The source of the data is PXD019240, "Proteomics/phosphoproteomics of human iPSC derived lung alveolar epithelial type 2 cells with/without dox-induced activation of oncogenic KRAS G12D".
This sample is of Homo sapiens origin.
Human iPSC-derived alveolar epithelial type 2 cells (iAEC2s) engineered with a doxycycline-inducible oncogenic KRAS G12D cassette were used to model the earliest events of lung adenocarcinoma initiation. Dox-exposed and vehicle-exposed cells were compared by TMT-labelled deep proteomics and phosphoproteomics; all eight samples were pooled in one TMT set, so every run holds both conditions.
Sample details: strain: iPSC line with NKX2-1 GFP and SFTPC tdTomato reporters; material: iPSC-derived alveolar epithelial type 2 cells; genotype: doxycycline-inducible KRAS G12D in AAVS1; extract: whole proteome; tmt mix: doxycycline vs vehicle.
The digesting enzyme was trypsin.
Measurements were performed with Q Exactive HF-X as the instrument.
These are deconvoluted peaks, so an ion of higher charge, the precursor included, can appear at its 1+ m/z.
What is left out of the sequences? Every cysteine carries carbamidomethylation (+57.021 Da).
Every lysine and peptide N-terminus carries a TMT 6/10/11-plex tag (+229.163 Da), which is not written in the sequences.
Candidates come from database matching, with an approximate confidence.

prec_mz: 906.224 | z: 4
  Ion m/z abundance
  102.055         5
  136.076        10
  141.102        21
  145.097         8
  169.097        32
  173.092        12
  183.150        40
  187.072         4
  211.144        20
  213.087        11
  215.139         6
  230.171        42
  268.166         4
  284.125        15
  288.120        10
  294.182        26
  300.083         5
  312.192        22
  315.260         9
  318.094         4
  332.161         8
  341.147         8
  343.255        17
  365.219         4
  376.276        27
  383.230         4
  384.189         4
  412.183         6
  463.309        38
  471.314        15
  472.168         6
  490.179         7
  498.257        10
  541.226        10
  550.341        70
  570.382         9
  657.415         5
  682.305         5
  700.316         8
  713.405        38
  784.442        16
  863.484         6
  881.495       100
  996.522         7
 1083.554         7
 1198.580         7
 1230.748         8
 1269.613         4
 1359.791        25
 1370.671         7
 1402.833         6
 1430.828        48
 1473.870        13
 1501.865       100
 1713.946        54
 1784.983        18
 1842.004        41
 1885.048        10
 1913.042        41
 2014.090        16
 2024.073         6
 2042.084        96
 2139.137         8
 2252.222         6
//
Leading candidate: IQVSSEKEAAPDAGAEPITADSDPAYSSK
Match probability: 99%
PTMs: only the fixed ones
Monoisotopic mass: 3620.8666 Da
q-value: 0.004
Measured neutral mass: 3620.867 Da
Annotated peaks: 102.055 imm. E, 136.076 imm. Y, 141.102 int(AP-28), 145.097 int(TA-28), 169.097 int(AP), 173.092 int(TA), 183.150 int(PI-28), 187.072 int(DA), 211.144 int(PI), 213.087 int(PD), 215.139 int(IT), 230.171 tag ion, 284.125 int(APD), 288.120 int(TAD), 294.182 int(PIT-18), 300.083 int(DSD-18), 312.192 int(PIT), 315.260 a1, 318.094 int(DSD), 332.161 int(PAY), 341.147 int(PDAG), 343.255 b1, 376.276 y1, 383.230 int(PITA), 412.183 int(PDAGA), 463.309 y2, 471.314 b2, 498.257 int(PITAD), 541.226 int(PDAGAE), 550.341 y3, 570.382 b3, 657.415 b4, 713.405 y4, 784.442 y5, 863.484 y6-18, 881.495 y6, 996.522 y7, 1083.554 y8, 1198.580 y9, 1230.748 b7, 1269.613 y10, 1359.791 b8, 1370.671 y11, 1402.833 a9, 1430.828 b9, 1473.870 a10, 1501.865 b10, 1713.946 b12, 1784.983 b13, 1842.004 b14, 1885.048 a15, 1913.042 b15, 2014.090 a16, 2024.073 b16-18, 2042.084 b16, 2139.137 b17, 2252.222 b18